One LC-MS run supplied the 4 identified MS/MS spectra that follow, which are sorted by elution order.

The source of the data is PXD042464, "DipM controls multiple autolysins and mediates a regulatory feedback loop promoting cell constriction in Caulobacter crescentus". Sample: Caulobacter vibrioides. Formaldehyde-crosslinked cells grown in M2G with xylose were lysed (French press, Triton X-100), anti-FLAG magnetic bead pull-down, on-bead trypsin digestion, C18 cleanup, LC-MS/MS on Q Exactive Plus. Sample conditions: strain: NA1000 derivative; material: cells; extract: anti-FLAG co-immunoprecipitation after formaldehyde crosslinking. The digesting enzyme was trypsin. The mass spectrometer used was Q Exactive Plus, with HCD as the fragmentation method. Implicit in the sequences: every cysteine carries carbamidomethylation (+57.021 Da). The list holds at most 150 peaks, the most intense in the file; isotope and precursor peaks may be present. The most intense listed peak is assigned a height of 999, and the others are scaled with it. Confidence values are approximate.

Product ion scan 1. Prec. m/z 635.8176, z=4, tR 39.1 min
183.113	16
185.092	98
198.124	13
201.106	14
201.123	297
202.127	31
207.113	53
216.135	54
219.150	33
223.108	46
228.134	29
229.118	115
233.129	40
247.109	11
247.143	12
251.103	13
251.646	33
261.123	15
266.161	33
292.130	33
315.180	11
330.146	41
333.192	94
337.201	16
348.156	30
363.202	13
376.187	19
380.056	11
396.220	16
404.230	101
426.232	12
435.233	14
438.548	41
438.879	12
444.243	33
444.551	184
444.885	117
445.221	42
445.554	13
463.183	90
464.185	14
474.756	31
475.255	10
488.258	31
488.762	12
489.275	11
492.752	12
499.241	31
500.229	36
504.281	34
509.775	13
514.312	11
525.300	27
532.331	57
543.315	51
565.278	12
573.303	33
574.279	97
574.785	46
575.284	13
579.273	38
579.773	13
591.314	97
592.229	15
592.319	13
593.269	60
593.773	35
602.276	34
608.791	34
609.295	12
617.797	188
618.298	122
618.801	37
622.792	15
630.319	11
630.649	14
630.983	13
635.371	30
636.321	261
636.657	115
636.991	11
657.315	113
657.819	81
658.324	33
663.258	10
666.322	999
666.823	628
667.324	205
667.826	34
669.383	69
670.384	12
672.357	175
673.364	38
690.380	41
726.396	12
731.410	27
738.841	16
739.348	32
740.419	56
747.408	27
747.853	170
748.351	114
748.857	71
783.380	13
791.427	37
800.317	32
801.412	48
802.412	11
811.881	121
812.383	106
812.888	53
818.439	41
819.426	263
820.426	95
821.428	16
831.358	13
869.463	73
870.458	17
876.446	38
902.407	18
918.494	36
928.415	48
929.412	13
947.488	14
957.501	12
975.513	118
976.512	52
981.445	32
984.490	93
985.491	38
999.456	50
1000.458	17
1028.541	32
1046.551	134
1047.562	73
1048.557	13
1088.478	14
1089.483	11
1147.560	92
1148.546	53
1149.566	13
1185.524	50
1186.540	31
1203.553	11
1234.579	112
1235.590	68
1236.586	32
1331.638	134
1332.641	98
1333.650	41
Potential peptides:
- DLSKVEFVGAYPSYDEAHKAWK (prob. 0.99)
Precursor mass error: +1.2 ppm
Precursor neutral mass: 2539.241 Da
Identified fragments: y2 (333.192), y3 (404.230), y5 (669.383), y6 (740.419), y7 (869.463), y7++ (435.233), y8 (984.490), y8++ (492.752), y9 (1147.560), y9++ (574.279), y10 (1234.579), y10++ (617.797), y11 (1331.638), y11++ (666.322), y11+++ (444.551), y12++ (747.853), y13++ (783.380), y14++ (811.881), b2 (229.118), b4 (444.243), b5 (543.315), b6 (672.357), b7 (819.426), b8 (918.494), b9 (975.513), b9++ (488.258), b10 (1046.551), y2-H2O (315.180), y4-H2O (514.312), y9-H2O++ (565.278), y10-H2O++ (608.791), y11-H2O++ (657.315), y12-H2O++ (738.841), y12-NH3++ (739.348), b4-H2O (426.232), b5-H2O (525.300), b7-H2O (801.412), b9-H2O (957.501), b10-H2O (1028.541), a2 (201.123), a7 (791.427), internal-PS (185.092), internal-SK-H2O (198.124), internal-SK (216.135), internal-FV-CO (219.150), internal-SY-CO (223.108), internal-VGA (228.134), internal-YP-CO (233.129), internal-FV (247.143), internal-SY (251.103), internal-YP (261.123), internal-HK (266.161), internal-GAY (292.130), internal-YPS-H2O (330.146), internal-AHK (337.201), internal-YPS (348.156), internal-VEF (376.187), internal-PSYD (463.183), internal-VEFV (475.255), internal-KVEF (504.281), internal-PSYDE (592.229), internal-PSYDEA (663.258), a2 13C (202.127), y11+++ 13C (444.885), y11+++ 13C2 (445.221), y11+++ 13C3 (445.554), internal-PSYD 13C (464.185), b9++ 13C (488.762), y9++ 13C (574.785), y9++ 13C2 (575.284), y10-H2O++ 13C (609.295), y10++ 13C (618.298), y10++ 13C2 (618.801), y11-H2O++ 13C (657.819), y11-H2O++ 13C2 (658.324), y11++ 13C (666.823), y11++ 13C2 (667.324), y11++ 13C3 (667.826), y5 13C (670.384), b6 13C (673.364), y12++ 13C (748.351), y12++ 13C2 (748.857), b7-H2O 13C (802.412), y14++ 13C (812.383), y14++ 13C2 (812.888), b7 13C (820.426), b7 13C2 (821.428), b9 13C (976.512), y8 13C (985.491), b10 13C (1047.562), b10 13C2 (1048.557), y10 13C (1235.590), y10 13C2 (1236.586), y11 13C (1332.641), y11 13C2 (1333.650)

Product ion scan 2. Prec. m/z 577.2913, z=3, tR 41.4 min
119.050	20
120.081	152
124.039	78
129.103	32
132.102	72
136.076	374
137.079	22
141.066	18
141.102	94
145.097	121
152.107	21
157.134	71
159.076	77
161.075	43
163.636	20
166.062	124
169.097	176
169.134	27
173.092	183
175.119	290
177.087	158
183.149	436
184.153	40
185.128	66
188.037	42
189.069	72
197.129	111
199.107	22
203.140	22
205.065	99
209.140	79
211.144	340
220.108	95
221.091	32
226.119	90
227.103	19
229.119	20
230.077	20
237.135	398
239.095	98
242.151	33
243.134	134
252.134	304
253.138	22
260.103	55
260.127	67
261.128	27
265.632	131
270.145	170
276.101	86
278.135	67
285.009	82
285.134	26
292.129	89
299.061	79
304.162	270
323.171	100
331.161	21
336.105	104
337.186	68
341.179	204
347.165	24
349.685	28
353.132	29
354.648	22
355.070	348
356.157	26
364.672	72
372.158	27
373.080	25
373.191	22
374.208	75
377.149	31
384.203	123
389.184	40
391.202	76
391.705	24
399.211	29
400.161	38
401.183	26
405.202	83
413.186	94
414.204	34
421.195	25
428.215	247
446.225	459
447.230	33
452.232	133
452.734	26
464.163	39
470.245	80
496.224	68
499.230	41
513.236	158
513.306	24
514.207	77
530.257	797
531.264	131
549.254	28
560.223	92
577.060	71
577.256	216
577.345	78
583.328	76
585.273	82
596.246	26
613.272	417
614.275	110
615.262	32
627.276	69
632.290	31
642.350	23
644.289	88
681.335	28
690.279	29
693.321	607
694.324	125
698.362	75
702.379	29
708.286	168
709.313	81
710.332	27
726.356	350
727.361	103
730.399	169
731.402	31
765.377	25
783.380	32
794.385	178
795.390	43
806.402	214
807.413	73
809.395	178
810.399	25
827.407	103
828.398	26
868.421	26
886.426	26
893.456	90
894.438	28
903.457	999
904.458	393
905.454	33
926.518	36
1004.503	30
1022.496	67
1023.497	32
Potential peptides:
- VHFDNLTPLYPEER (prob. 0.99)
Precursor mass error: +2.9 ppm
Precursor neutral mass: 1728.852 Da
Identified fragments: y1 (175.119), y2 (304.162), y4 (530.257), y4++ (265.632), y5 (693.321), y5++ (347.165), y6 (806.402), y7 (903.457), y7++ (452.232), y8 (1004.503), b2 (237.135), b3 (384.203), b4 (499.230), b5 (613.272), b6 (726.356), b7 (827.407), b7++ (414.204), y7-NH3 (886.426), b5-NH3 (596.246), b7-H2O (809.395), b7-H2O++ (405.202), a2 (209.140), a6 (698.362), internal-PL-CO (183.149), internal-TP (199.107), internal-PL (211.144), internal-PE (227.103), internal-DN (230.077), internal-HF (285.134), internal-PLY (374.208), internal-HFD (400.161), internal-HFDN (514.207), F immonium (120.081), Y immonium (136.076), Y immonium 13C (137.079), internal-PL-CO 13C (184.153), y7++ 13C (452.734), y4 13C (531.264), b5 13C (614.275), y5 13C (694.324), b6 13C (727.361), b7-H2O 13C (810.399), y7 13C (904.458), y7 13C2 (905.454)

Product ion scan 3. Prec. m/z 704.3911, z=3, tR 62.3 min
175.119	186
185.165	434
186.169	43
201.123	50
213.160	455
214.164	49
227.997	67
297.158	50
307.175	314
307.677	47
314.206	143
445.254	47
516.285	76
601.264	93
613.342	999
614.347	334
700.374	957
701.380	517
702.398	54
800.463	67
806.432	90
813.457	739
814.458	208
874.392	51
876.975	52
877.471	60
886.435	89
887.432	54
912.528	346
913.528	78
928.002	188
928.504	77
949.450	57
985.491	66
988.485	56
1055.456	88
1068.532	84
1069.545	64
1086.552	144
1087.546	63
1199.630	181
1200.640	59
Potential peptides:
- VLTPLGMSDTAIVLSPAQAAR (prob. 0.99)
Precursor mass error: +2.8 ppm
Precursor neutral mass: 2110.151 Da
Identified fragments: y1 (175.119), y4 (445.254), y5 (516.285), y6 (613.342), y6++ (307.175), y7 (700.374), y8 (813.457), y9 (912.528), b2 (213.160), b3 (314.206), b11 (1086.552), b12 (1199.630), b11-H2O (1068.532), a2 (185.165), internal-LS (201.123), internal-PAQ (297.158), internal-PLGMSD (601.264), a2 13C (186.169), b2 13C (214.164), y6++ 13C (307.677), y6 13C (614.347), y7 13C (701.380), y8 13C (814.458), y9 13C (913.528), b11-H2O 13C (1069.545), b11 13C (1087.546), b12 13C (1200.640)

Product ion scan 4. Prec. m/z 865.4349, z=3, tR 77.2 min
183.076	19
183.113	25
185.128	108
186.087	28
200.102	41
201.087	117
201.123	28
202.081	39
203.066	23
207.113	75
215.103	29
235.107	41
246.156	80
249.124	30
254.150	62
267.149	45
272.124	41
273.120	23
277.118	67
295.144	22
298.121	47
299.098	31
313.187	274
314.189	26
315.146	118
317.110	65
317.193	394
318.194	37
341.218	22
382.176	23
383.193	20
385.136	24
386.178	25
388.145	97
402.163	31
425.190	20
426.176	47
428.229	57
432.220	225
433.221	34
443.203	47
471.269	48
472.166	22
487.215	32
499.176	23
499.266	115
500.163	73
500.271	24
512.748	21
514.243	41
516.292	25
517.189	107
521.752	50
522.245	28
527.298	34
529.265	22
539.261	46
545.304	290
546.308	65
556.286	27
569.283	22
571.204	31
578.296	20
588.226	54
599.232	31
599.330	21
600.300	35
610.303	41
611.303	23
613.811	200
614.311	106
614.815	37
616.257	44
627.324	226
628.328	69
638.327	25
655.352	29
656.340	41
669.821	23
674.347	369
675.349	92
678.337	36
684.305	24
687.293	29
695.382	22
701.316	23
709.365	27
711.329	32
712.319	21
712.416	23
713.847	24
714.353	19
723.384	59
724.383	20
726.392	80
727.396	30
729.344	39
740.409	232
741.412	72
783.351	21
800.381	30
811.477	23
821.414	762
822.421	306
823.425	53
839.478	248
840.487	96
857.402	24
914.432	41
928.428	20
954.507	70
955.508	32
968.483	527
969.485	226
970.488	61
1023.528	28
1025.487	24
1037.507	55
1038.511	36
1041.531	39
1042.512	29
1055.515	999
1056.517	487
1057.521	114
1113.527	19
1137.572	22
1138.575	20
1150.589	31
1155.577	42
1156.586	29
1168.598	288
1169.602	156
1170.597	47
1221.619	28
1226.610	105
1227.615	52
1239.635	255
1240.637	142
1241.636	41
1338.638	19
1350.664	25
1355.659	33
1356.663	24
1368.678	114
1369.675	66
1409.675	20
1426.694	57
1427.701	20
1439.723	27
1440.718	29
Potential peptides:
- IAQWQLVDSNAEALSFFELDAAR (prob. 0.99)
Precursor mass error: +0.6 ppm
Precursor neutral mass: 2593.283 Da
Identified fragments: y2 (246.156), y3 (317.193), y4 (432.220), y5 (545.304), y6 (674.347), y7 (821.414), y8 (968.483), y9 (1055.515), y10 (1168.598), y11 (1239.635), y12 (1368.678), y13 (1439.723), b2 (185.128), b3 (313.187), b4 (499.266), b5 (627.324), b6 (740.409), b7 (839.478), b8 (954.507), b9 (1041.531), b10 (1155.577), b11 (1226.610), b12 (1355.659), b13 (1426.694), y5-H2O (527.298), y6-H2O (656.340), y9-H2O (1037.507), y10-H2O (1150.589), y11-H2O (1221.619), y12-H2O (1350.664), b5-NH3 (610.303), b6-NH3 (723.384), b9-H2O (1023.528), b10-H2O (1137.572), b12-NH3 (1338.638), b13-NH3 (1409.675), a4 (471.269), a5 (599.330), a6 (712.416), a7 (811.477), internal-AE-H2O (183.076), internal-LS-H2O (183.113), internal-NA (186.087), internal-AQ (200.102), internal-AE (201.087), internal-LS (201.123), internal-SN (202.081), internal-DS (203.066), internal-SF-CO (207.113), internal-VD (215.103), internal-SF (235.107), internal-FE-CO (249.124), internal-FF-CO (267.149), internal-AEA (272.124), internal-SNA (273.120), internal-FE (277.118), internal-FF (295.144), internal-DSN-H2O (299.098), internal-QW (315.146), internal-DSN (317.110), internal-QLV (341.218), internal-SFF (382.176), internal-DSNA (388.145), internal-SNAE (402.163), internal-WQL (428.229), internal-QWQ (443.203), internal-AQWQ (514.243), internal-QWQL (556.286), b3 13C (314.189), y3 13C (318.194), y4 13C (433.221), b4 13C (500.271), y5 13C (546.308), b5-NH3 13C (611.303), b5 13C (628.328), y6 13C (675.349), b6-NH3 13C (724.383), b6 13C (741.412), y7 13C (822.421), y7 13C2 (823.425), b7 13C (840.487), b8 13C (955.508), y8 13C (969.485), y8 13C2 (970.488), y9-H2O 13C (1038.511), y9 13C (1056.517), y9 13C2 (1057.521), b10-H2O 13C (1138.575), b10 13C (1156.586), y10 13C (1169.602), y10 13C2 (1170.597), b11 13C (1227.615), y11 13C (1240.637), y11 13C2 (1241.636), b12 13C (1356.663), y12 13C (1369.675), b13 13C (1427.701), y13 13C (1440.718)